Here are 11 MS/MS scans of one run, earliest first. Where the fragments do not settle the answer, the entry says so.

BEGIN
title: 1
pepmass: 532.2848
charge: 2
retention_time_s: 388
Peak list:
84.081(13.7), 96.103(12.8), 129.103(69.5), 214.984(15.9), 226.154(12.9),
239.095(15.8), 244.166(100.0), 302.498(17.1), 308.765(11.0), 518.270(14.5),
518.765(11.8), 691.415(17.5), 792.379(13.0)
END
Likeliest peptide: KKM(+15.99)DPGFPK
Confidence: 60%
Labelled peaks: 84.081 -> K-NH3 immonium, 129.103 -> y1-H2O, 226.154 -> y2-H2O, 244.166 -> y2

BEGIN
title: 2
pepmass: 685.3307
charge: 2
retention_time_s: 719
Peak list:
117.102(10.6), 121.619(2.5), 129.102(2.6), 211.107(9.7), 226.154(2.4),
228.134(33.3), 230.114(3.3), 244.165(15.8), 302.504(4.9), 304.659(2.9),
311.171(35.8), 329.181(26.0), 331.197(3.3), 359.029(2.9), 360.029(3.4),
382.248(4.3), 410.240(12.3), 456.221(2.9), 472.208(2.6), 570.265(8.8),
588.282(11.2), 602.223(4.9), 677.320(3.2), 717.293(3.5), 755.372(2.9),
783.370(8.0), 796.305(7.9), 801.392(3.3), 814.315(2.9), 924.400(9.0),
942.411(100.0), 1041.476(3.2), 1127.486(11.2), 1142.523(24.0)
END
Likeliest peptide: VQTVPQTC(+57.02)DGHK
Confidence: 90%
Calculated mass: 1368.6456 Da
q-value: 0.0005
Protein's organism: Homo sapiens
Stretches of unproven order: V1-Q2, P5-Q6, T7-C8, D9-K12
Labelled peaks: 129.102 -> y1-H2O, 211.107 -> b2-NH3, 228.134 -> b2, 230.114 -> internal-QT, 311.171 -> b3-H2O, 329.181 -> b3, 410.240 -> b4-H2O, 456.221 -> y4, 602.223 -> internal-PQTC(+57.02)D, 717.293 -> y6, 924.400 -> y8-H2O, 942.411 -> y8, 1041.476 -> y9, 1142.523 -> y10

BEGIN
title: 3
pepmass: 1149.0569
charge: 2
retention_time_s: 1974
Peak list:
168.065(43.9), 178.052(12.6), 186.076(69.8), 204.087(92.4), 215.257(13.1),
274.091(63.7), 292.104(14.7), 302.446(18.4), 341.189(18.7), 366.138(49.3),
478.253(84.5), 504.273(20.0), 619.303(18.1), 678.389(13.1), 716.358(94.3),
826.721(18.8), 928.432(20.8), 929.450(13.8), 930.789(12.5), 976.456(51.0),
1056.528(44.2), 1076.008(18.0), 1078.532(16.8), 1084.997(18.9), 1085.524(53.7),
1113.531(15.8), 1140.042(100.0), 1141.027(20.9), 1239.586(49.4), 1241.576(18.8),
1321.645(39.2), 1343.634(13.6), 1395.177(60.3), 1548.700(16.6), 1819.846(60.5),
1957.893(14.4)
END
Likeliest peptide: FKLDDDLEHQGGHVLDHGHK
Confidence: 90%
Calculated mass: 2296.0985 Da
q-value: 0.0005
Protein's organism: Homo sapiens
Stretches of unproven order: F1-D4, D6-E8, G11-D16, G18-H19
Labelled peaks: 341.189 -> y3, 478.253 -> y4, 504.273 -> b4, 619.303 -> b5, 976.456 -> b8, 1056.528 -> y10, 1076.008 -> b19(2+), 1085.524 -> a9, 1113.531 -> b9, 1140.042 -> precursor-H2O(2+), 1241.576 -> b10, 1321.645 -> y12, 1819.846 -> b16

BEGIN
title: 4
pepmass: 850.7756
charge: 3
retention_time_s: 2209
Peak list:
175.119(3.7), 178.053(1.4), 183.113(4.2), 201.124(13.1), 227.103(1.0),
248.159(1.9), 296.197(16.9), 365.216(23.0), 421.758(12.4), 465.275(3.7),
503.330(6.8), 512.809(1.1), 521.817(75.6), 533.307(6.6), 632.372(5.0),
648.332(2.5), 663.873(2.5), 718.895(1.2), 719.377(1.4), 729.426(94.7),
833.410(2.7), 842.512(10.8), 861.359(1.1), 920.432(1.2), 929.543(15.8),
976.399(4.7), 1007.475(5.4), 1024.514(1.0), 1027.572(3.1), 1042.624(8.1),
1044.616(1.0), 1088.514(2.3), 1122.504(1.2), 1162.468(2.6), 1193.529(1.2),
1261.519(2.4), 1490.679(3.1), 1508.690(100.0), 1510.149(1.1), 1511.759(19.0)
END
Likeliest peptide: no peptide assigned

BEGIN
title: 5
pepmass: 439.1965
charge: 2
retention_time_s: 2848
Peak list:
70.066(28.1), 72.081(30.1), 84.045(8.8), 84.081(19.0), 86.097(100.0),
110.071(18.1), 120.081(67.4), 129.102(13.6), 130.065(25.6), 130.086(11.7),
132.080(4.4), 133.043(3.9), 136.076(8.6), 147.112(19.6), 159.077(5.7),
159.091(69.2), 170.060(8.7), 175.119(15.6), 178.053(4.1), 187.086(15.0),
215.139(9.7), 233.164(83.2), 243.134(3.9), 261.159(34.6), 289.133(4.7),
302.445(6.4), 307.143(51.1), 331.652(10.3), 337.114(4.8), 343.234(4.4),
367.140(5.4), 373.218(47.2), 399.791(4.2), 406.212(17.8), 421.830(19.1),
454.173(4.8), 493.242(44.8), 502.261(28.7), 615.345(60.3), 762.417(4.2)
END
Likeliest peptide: (-17.03)-QSWSVC(+57.02)K
Confidence: 99%
Calculated mass: 876.3800 Da
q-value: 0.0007
Protein's organism: Homo sapiens
Stretches of unproven order: Q1-W3
Labelled peaks: 72.081 -> V immonium, 84.045 -> a1, 84.081 -> K-NH3 immonium, 129.102 -> y1-H2O, 130.086 -> y1-NH3, 133.043 -> C(cam) immonium, 147.112 -> y1, 159.091 -> W immonium, 289.133 -> y2-H2O, 307.143 -> y2, 331.652 -> y5-NH3(2+), 367.140 -> b3-H2O, 406.212 -> y3, 454.173 -> b4-H2O, 493.242 -> y4

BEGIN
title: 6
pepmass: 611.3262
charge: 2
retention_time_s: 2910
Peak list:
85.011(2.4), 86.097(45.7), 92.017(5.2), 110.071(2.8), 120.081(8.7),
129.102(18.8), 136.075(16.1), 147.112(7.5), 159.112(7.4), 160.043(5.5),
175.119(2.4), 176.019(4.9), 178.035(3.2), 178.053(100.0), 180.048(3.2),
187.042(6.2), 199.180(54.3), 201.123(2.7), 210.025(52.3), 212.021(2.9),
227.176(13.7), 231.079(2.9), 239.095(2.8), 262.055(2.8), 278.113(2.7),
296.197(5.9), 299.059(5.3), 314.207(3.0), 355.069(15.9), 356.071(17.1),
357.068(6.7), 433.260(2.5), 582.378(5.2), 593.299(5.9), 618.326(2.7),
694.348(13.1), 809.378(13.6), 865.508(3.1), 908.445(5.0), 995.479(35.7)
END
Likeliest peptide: unassigned

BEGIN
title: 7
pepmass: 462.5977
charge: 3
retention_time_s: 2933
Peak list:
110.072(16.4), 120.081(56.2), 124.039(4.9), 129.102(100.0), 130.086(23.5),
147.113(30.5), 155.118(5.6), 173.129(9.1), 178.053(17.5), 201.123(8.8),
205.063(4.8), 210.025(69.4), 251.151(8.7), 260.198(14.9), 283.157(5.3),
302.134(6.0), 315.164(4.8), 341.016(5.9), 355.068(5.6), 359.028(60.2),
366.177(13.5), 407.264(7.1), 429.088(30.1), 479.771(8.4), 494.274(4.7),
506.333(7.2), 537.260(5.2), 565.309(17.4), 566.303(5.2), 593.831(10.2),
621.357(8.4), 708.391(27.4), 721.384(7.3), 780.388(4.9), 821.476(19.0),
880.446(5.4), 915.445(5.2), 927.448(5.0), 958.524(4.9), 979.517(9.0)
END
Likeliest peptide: AKDLHLSDVFLK
Confidence: 99%
Calculated mass: 1384.7715 Da
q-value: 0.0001
Protein's organism: Homo sapiens
Stretches of unproven order: A1-K2
Labelled peaks: 110.072 -> H immonium, 120.081 -> F immonium, 129.102 -> y1-H2O, 130.086 -> y1-NH3, 147.113 -> y1, 173.129 -> internal-LS-CO, 201.123 -> internal-LS, 251.151 -> internal-LH, 260.198 -> y2, 283.157 -> b5(2+), 302.134 -> internal-SDV, 315.164 -> b3, 366.177 -> internal-DLH, 407.264 -> y3, 479.771 -> y8(2+), 494.274 -> internal-KDLH, 506.333 -> y4, 565.309 -> b5, 593.831 -> y10(2+), 621.357 -> y5, 708.391 -> y6, 821.476 -> y7, 880.446 -> b8, 958.524 -> y8, 979.517 -> b9

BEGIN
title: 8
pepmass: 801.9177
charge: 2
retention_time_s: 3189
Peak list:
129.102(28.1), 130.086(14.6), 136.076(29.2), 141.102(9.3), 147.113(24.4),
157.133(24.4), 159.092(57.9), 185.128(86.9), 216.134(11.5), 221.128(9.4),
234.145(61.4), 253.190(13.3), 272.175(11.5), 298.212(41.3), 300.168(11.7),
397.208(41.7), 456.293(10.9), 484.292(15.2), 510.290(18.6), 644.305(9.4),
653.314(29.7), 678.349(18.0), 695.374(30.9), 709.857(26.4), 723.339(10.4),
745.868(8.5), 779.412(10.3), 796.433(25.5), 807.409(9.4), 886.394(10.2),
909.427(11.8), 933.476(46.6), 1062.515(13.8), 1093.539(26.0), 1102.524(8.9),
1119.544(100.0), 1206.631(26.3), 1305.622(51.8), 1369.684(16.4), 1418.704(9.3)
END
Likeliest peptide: LALWGEHTGQLYSK
Confidence: 99%
Calculated mass: 1601.8202 Da
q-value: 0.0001
Protein's organism: Homo sapiens
Stretches of unproven order: L1-A2, G9-Q10
Labelled peaks: 129.102 -> y1-H2O, 130.086 -> y1-NH3, 136.076 -> Y immonium, 147.113 -> y1, 157.133 -> a2, 159.092 -> W immonium, 185.128 -> b2, 216.134 -> y2-H2O, 234.145 -> y2, 272.175 -> internal-LW-CO, 298.212 -> b3, 300.168 -> internal-LW, 397.208 -> y3, 456.293 -> a4, 484.292 -> b4, 510.290 -> y4, 644.305 -> y11-H2O(2+), 653.314 -> y11(2+), 678.349 -> y6-NH3, 695.374 -> y6, 709.857 -> y12(2+), 807.409 -> b7, 933.476 -> y8, 1062.515 -> y9, 1093.539 -> b10, 1102.524 -> y10-NH3, 1119.544 -> y10, 1206.631 -> b11, 1305.622 -> y11, 1369.684 -> b12, 1418.704 -> y12

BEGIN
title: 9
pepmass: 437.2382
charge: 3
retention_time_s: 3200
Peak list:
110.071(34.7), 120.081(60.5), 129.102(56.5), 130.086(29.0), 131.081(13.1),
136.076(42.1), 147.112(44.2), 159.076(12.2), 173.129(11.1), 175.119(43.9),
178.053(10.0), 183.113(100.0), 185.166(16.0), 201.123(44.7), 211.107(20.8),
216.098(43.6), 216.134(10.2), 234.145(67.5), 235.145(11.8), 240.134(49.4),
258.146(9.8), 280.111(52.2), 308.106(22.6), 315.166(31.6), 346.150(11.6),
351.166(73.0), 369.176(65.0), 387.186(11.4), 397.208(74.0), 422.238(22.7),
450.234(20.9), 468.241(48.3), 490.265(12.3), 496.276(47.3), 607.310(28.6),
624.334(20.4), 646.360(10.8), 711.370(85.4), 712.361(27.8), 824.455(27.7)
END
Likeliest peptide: EVGTVLSQVYSK
Confidence: 99%
Calculated mass: 1308.6925 Da
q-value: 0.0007
Protein's organism: Homo sapiens
Stretches of unproven order: E1-T4
Labelled peaks: 129.102 -> y1-H2O, 130.086 -> y1-NH3, 131.081 -> internal-GT-CO, 136.076 -> Y immonium, 147.112 -> y1, 159.076 -> internal-GT, 201.123 -> a2, 211.107 -> b2-H2O, 216.098 -> internal-SQ, 216.134 -> y2-H2O, 234.145 -> y2, 258.146 -> a3, 315.166 -> internal-SQV, 369.176 -> b4-H2O, 387.186 -> b4, 397.208 -> y3, 468.241 -> b5-H2O, 496.276 -> y4, 607.310 -> y5-NH3, 624.334 -> y5, 711.370 -> y6, 824.455 -> y7

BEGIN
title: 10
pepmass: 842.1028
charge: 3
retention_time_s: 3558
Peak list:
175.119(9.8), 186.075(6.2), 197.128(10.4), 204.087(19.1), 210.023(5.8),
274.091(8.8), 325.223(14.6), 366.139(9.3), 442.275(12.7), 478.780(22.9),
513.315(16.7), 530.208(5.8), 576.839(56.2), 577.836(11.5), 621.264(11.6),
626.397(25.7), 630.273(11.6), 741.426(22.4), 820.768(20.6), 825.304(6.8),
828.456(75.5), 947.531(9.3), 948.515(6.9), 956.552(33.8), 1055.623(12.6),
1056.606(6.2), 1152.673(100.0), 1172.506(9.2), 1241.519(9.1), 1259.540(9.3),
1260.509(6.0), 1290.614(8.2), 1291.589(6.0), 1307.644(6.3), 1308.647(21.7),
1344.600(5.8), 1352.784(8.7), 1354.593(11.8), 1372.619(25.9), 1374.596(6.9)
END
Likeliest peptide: (-17.03)-QEDM(+15.99)KGHFSISIPVKSDIAPVAR
Confidence: 99%
Calculated mass: 2523.2792 Da
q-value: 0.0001
Protein's organism: Homo sapiens
Stretches of unproven order: Q1-K5, G6-S9, P20-A22
Labelled peaks: 175.119 -> y1, 197.128 -> internal-PV, 325.223 -> internal-PVK, 442.275 -> y4, 478.780 -> y9(2+), 513.315 -> y5, 530.208 -> b9(2+), 576.839 -> y11(2+), 621.264 -> b11-H2O(2+), 626.397 -> y6, 630.273 -> b11(2+), 741.426 -> y7, 820.768 -> precursor-CH4SO(3+), 828.456 -> y8, 947.531 -> y18(2+), 956.552 -> y9, 1055.623 -> y10, 1152.673 -> y11, 1172.506 -> b10, 1241.519 -> b11-H2O, 1259.540 -> b11, 1352.784 -> y13, 1372.619 -> b12

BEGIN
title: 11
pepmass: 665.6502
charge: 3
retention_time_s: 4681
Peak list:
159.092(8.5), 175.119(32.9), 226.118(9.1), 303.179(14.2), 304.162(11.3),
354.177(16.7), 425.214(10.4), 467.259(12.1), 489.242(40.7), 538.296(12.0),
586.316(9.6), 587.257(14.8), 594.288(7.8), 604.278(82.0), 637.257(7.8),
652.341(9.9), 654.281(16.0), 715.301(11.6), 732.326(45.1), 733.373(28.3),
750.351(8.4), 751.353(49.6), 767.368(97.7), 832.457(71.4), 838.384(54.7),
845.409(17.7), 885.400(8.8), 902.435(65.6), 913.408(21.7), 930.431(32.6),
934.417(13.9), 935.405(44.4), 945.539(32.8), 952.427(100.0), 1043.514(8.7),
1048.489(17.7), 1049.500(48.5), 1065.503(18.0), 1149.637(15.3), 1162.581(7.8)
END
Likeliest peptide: LPQQANDYLNSFNWER
Confidence: 99%
Calculated mass: 1993.9282 Da
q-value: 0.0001
Protein's organism: Homo sapiens
Stretches of unproven order: L1-Q4, N13-W14
Labelled peaks: 159.092 -> W immonium, 175.119 -> y1, 226.118 -> internal-PQ, 304.162 -> y2, 354.177 -> internal-PQQ, 425.214 -> internal-PQQA, 467.259 -> b4, 538.296 -> b5, 587.257 -> y4-NH3, 604.278 -> y4, 652.341 -> b6, 654.281 -> internal-PQQAND, 751.353 -> y5, 767.368 -> b7, 838.384 -> y6, 902.435 -> a8, 913.408 -> b8-NH3, 930.431 -> b8, 934.417 -> y7-H2O, 935.405 -> y7-NH3, 952.427 -> y7, 1043.514 -> b9, 1048.489 -> y8-NH3, 1065.503 -> y8

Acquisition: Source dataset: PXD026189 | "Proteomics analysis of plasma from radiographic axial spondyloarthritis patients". Species: Homo sapiens. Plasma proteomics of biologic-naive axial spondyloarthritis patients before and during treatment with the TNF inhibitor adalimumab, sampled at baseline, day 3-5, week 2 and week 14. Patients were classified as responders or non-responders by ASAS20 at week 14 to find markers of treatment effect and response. The sample: material: depleted plasma; time: baseline; treatment: none (pre-treatment); clinical group: axial spondyloarthritis, responder. Digestion was done with trypsin. Data were collected on Q Exactive HF.